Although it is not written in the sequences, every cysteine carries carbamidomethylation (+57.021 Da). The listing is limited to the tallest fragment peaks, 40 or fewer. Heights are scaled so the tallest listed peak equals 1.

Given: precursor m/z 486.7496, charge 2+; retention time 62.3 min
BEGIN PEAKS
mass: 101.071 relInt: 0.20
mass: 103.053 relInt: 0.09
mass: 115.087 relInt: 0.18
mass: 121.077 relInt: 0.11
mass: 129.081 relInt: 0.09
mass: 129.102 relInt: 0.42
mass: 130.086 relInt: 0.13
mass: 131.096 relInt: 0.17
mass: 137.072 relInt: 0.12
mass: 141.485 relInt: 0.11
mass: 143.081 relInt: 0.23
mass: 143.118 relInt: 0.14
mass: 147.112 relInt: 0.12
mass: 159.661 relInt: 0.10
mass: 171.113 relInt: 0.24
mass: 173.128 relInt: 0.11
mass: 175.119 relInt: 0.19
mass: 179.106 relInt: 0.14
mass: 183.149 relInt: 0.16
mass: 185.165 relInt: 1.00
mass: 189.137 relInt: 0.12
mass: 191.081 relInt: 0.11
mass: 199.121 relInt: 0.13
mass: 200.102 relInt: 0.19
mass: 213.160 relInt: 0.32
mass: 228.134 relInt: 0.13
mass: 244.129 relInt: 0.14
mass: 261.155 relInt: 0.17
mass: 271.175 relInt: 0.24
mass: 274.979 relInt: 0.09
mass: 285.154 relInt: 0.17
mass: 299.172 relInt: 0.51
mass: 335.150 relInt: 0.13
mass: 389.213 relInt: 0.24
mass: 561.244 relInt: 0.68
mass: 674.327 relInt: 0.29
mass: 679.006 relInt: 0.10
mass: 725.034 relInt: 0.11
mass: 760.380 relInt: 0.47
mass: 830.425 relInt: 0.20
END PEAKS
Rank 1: AAGVIPECR 0.99
Modifications: only the fixed ones; Monoisotopic mass: 971.4859 Da; Mass error: -1.2 ppm; Explained intensity: 35%; Bonds covered: 6 of 8; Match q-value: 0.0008
Peak labels: 175.119 y1, 335.150 y2, 561.244 y4, 674.327 y5, 830.425 y7, 143.081 b2, 200.102 b3, 299.172 b4, 115.087 a2, 271.175 a4, 228.134 int(AGV)

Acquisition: The origin of the sample is Physcomitrium patens. Conditions of this sample: material: protonema; treatment: high light; time: 1 h; mixed genotypes: wild type background (plastid roGFP2 sensor line) and gr1 knockout. The proteins had been digested by trypsin. The instrument was Q Exactive, and the fragmentation method was HCD.